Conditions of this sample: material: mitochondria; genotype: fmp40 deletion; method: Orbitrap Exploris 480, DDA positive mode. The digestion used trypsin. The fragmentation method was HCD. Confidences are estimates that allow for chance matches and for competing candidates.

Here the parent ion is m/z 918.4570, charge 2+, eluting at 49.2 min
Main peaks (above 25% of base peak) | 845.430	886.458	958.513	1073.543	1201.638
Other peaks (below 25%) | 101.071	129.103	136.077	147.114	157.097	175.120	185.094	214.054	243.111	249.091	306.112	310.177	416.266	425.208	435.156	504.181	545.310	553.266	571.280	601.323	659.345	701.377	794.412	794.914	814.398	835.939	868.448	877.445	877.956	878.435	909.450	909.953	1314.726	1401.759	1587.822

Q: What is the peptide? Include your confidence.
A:
- TM[+15.9949]GESIKDIWNEQIR | confident, 99%

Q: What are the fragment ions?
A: 101.071 -> imm Q, 175.120 -> y1, 185.094 -> b2-CH4SO, 249.091 -> b2, 306.112 -> b3, 416.266 -> y3, 435.156 -> b4, 504.181 -> b5-H2O, 545.310 -> y4, 601.323 -> y9++, 659.345 -> y5, 701.377 -> y11++, 794.412 -> y13++, 794.914 -> y13++ iso1, 814.398 -> b8-CH4SO, 845.430 -> y6, 886.458 -> prec-CH4SO++, 909.450 -> prec-H2O++, 909.953 -> prec-H2O++ iso1, 958.513 -> y7, 1073.543 -> y8, 1201.638 -> y9, 1314.726 -> y10, 1401.759 -> y11, 1587.822 -> y13

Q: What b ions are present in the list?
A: b2, b3 and b4.